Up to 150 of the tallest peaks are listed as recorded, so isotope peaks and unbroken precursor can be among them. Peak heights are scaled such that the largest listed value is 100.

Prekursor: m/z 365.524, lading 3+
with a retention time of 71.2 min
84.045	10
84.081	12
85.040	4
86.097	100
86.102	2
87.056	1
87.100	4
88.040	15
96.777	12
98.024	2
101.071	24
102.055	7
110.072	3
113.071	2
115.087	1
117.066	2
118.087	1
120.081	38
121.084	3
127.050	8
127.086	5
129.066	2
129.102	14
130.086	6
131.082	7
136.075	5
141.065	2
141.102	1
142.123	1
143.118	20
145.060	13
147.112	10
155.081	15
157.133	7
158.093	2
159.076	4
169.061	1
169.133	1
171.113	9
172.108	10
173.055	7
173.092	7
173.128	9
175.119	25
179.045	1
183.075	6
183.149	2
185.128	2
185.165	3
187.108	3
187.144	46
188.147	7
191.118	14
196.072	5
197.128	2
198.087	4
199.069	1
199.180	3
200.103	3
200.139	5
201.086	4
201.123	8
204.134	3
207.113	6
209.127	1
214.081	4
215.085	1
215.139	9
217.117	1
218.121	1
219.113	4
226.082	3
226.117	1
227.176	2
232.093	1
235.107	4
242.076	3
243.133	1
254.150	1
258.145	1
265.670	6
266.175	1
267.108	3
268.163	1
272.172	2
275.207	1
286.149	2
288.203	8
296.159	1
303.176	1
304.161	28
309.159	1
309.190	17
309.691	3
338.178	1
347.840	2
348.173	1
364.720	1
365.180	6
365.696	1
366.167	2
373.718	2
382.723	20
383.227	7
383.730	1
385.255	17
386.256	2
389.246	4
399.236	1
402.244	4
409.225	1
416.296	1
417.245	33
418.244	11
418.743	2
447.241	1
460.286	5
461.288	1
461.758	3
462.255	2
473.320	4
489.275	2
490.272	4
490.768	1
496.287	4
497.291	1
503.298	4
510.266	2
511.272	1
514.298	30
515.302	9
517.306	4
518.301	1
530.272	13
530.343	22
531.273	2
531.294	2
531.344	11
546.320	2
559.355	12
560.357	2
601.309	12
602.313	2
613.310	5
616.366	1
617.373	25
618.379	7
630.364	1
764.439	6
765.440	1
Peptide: DGSAFSGGLRK, 0.99
Elemental formula: C46H75N15O16 | Calculated monoisotopic mass: 1093.5516 Da | Bonds covered: 8 of 10 | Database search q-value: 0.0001 | Precursor neutral mass: 1093.550 Da | Order taken from the database: S3-A4, L9-R10
Fragment annotation:
ion	m/z
immonium K-NH3	84.081
immonium L/I	86.097
immonium L/I M+1	87.100
a1	88.040
immonium F	120.081
immonium F M+1	121.084
y1-H2O	129.102
y1-NH3	130.086
a2	145.060
y1	147.112
b2	173.055
y3-NH3^2	200.139
a3	232.093
b3-H2O	242.076
y5^2	265.670
y5^2 M+1	266.175
y6^2	309.190
y6^2 M+1	309.691
y7-H2O^2	373.718
y7^2	382.723
y7^2 M+1	383.227
y7^2 M+2	383.730
y3	416.296
y9^2	461.758
y9^2 M+1	462.255
y4	473.320
y10^2	490.272
y5	530.343
y5 M+1	531.344
y6	617.373
y6 M+1	618.379
y7	764.439
y7 M+1	765.440

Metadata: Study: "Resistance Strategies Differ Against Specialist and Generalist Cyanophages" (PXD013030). Recorded for this sample: organism: Synechococcus; treatment: cyanophage infection. The peptides result from digestion with trypsin. The instrument in this experiment was Q Exactive; ions were fragmented by HCD.